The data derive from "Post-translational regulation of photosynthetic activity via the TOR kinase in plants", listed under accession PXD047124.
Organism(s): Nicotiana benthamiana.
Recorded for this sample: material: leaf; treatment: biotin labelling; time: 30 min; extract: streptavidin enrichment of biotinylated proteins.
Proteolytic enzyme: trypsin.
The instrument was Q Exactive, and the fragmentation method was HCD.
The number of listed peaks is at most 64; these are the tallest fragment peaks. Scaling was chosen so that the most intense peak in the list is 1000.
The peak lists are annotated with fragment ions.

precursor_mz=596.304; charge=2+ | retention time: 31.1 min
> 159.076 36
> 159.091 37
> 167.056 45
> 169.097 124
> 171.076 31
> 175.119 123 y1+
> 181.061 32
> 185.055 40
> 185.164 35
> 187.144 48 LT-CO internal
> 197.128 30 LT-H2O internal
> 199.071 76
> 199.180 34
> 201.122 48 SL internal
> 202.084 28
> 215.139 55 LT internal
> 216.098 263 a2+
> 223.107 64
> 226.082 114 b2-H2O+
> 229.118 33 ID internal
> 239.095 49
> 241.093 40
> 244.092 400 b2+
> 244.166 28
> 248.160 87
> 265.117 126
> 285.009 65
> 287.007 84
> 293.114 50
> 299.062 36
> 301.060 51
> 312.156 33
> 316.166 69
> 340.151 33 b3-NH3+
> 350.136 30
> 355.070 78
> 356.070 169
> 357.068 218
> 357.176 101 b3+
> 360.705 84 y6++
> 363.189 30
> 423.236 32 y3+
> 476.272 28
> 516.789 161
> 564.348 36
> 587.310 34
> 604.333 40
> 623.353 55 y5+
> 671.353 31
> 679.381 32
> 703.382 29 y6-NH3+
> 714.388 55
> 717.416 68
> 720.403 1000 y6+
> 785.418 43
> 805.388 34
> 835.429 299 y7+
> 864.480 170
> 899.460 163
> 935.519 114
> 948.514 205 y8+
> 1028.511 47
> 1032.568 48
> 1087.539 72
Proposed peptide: NEIDPSLTFR
P(correct): 0.99
Other possibilities: none in contention
Modified residues: none
Molecular formula: C52H82N14O18
Bond coverage: 6 of 9
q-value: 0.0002
Precursor neutral mass: 1190.593 Da
Residues whose order the peaks leave open: N1-E2, S6-L7, T8-F9
Looks chimeric with: SAPAFIQLDTK [z=2] - b2+ 159.076, y2+ 248.160, y3+ 363.189, y4+ 476.272, y5+ 604.333, y6+ 717.416, y7+ 864.480, y8+ 935.519, y9+ 1032.568